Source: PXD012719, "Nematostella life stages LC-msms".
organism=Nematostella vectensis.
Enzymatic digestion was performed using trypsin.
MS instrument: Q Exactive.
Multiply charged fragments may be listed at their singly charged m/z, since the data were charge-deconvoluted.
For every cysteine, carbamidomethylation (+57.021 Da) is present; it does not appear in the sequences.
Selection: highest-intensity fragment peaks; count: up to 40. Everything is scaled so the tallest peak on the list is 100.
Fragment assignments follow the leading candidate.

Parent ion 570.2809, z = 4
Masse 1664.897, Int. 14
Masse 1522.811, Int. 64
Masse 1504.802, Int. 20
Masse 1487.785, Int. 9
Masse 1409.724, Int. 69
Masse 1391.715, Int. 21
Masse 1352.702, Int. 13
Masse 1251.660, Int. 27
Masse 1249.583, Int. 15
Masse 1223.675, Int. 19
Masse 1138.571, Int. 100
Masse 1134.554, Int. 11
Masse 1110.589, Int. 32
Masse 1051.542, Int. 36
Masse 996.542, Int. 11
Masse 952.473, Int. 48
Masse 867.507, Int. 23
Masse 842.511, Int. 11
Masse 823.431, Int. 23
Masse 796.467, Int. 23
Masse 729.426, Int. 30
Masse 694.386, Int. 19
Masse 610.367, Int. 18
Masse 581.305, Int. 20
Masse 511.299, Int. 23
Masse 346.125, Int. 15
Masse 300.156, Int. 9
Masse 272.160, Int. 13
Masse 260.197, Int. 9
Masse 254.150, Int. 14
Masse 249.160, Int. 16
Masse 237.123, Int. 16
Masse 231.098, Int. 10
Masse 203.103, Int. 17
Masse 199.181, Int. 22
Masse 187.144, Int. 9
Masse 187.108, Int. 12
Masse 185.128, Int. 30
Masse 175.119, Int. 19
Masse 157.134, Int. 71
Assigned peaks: 260.197 y2 +LK; 511.299 y4 +HN; 610.367 y5 +V; 796.467 y7 +SV; 867.507 y8 +A; 996.542 y9 +E; 1110.589 y10 +N; 1223.675 y11 +L; 1487.785 y13 +TY; 231.098 b2 +TE; 346.125 b3 +D; 203.103 a2
Putative peptide: TEDMSNLTYLNEASVVHNLK, probability 99%
Formula: C97H156N26O35S | Mass error: -0.1 ppm | Share of listed intensity explained: 21% | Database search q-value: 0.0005 | Measured neutral mass: 2277.094 Da